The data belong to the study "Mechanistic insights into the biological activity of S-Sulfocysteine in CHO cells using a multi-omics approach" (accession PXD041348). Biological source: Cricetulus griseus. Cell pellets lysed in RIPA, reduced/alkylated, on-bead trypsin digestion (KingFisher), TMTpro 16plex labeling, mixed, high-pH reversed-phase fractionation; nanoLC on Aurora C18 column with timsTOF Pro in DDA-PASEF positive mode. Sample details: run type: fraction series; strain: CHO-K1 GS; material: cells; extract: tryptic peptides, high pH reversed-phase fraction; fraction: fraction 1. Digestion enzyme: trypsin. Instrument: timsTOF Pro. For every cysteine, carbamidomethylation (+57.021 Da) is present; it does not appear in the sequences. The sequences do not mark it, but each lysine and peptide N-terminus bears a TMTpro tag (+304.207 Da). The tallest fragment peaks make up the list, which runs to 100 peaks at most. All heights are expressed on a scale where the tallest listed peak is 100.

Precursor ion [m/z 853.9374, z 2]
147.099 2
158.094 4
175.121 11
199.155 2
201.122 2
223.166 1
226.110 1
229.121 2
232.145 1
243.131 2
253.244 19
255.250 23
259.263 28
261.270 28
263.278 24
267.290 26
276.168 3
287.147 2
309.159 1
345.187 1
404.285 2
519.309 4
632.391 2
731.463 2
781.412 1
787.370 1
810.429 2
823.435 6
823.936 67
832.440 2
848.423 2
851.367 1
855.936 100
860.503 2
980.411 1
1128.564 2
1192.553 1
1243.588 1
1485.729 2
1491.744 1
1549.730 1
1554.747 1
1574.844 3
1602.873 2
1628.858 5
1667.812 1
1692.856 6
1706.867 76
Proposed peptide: IAAEGCGEELTPR
Confidence: low, 60%
Runners-up: none of these (low, 40%)
Fragment assignments: {"1706.87": "p", "175.12": "y1", "158.09": "y1-NH3"}